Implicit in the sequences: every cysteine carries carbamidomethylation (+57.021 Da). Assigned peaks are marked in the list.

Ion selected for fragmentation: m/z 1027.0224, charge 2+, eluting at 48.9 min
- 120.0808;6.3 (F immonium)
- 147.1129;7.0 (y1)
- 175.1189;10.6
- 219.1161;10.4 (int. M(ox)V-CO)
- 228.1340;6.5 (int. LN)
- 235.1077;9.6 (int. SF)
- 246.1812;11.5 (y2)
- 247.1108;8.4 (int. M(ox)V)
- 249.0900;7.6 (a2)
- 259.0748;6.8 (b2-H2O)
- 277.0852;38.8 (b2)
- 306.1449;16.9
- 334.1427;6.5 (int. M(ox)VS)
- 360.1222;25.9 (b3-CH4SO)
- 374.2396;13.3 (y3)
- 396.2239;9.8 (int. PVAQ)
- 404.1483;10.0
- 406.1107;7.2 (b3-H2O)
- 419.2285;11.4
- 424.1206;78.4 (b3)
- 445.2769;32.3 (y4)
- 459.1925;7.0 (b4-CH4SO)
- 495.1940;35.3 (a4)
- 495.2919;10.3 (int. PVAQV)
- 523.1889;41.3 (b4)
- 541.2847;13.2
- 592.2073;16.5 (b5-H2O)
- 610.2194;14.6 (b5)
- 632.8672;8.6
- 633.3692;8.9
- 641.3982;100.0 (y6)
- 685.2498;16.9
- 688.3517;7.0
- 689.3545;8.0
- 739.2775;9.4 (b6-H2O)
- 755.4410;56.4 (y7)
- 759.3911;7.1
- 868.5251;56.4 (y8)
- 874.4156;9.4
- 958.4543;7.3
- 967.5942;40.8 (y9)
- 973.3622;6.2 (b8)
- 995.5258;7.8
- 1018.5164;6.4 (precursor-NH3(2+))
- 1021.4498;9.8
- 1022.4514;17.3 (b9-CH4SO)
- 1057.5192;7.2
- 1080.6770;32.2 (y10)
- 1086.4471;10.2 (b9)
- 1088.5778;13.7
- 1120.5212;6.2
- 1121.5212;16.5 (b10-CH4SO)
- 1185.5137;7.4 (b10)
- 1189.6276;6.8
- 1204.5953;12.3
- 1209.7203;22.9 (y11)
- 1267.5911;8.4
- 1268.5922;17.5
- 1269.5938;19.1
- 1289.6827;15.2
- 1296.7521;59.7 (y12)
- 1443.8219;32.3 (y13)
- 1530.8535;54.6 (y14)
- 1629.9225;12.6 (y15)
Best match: M(ox)EM(ox)VSFSELVLNPVAQVK
Est. probability: 99%
Other candidates: -
Molecular formula: C90H149N21O29S2
Monoisotopic mass: 2052.0272 Da
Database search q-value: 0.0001

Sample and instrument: The proteins underwent trypsin digestion. Acquisition details: instrument Orbitrap Exploris 480, fragmentation HCD.